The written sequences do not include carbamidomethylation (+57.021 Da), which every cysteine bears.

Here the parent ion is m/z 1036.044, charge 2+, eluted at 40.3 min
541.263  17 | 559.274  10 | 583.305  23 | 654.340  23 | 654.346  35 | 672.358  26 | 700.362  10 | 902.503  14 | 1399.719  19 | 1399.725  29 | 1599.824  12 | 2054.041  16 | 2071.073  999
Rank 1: TGQ(deam)LASIPIGDN(deam)GRNSIEVK
Reliability: 55%
Fragment ions: prec 2071.073, b(7)-H2O 654.346, b(7) 672.358, y(13) 1399.719, b(6)-H2O 541.263, y(8) 902.503, y(15) 1599.824, b(6) 559.274, y(13)++ 700.362

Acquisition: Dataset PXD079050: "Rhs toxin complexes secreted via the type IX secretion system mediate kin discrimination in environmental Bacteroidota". The analysed material came from Chryseobacterium nematophagum. Experimental condition: material: culture supernatant (secreted proteins); genotype: wild type; time: overnight culture; extract: TCA precipitation. The protease used was trypsin. Spectra from timsTOF HT.